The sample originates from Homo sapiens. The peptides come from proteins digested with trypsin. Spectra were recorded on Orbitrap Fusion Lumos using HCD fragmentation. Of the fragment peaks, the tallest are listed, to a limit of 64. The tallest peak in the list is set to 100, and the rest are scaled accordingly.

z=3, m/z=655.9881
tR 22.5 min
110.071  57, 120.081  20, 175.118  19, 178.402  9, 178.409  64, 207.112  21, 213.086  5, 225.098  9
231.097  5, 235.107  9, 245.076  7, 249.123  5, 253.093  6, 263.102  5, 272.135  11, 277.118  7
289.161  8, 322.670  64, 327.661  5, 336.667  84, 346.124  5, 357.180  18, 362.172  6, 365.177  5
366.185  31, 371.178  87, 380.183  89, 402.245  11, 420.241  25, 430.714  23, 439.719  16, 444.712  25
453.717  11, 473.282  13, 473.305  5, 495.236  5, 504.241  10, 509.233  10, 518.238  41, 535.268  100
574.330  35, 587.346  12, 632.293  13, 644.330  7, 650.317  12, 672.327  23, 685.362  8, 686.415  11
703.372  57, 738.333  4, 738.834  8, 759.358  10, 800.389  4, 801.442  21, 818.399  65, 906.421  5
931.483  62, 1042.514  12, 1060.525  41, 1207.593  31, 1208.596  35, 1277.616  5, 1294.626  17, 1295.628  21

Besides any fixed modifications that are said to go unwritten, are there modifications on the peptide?
Yes; a TMTpro tag on the N-terminus.

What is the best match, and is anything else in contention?
(+304.21)-DDHSFELDETALNR
Assignment confidence: very strong, 99%

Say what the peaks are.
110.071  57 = imm. H, 120.081  20 = imm. F, 175.118  19 = y1, 178.402  9 = unknown, 178.409  64 = unknown, 207.112  21 = internal-SF-CO, 213.086  5 = internal-ET-H2O, 225.098  9 = internal-HS
231.097  5 = internal-ET, 235.107  9 = internal-SF, 245.076  7 = internal-DE, 249.123  5 = internal-FE-CO, 253.093  6 = internal-DH, 263.102  5 = unknown, 272.135  11 = y2-NH3, 277.118  7 = internal-FE
289.161  8 = y2, 322.670  64 = unknown, 327.661  5 = b3-H2O++, 336.667  84 = b3++, 346.124  5 = internal-DET, 357.180  18 = unknown, 362.172  6 = unknown, 365.177  5 = unknown
366.185  31 = unknown, 371.178  87 = b4-H2O++, 380.183  89 = b4++, 402.245  11 = y3, 420.241  25 = b1, 430.714  23 = unknown, 439.719  16 = unknown, 444.712  25 = b5-H2O++
453.717  11 = b5++, 473.282  13 = y4, 473.305  5 = unknown, 495.236  5 = unknown, 504.241  10 = unknown, 509.233  10 = b6-H2O++, 518.238  41 = b6++, 535.268  100 = b2
574.330  35 = y5, 587.346  12 = unknown, 632.293  13 = b8++, 644.330  7 = a3, 650.317  12 = precursor-NH3+++, 672.327  23 = b3, 685.362  8 = y6-H2O, 686.415  11 = unknown
703.372  57 = y6, 738.333  4 = b10-H2O++, 738.834  8 = b10-H2O++ M+1, 759.358  10 = b4, 800.389  4 = y7-H2O, 801.442  21 = unknown, 818.399  65 = y7, 906.421  5 = b5
931.483  62 = y8, 1042.514  12 = y9-H2O, 1060.525  41 = y9, 1207.593  31 = y10, 1208.596  35 = y10 M+1, 1277.616  5 = unknown, 1294.626  17 = y11, 1295.628  21 = y11 M+1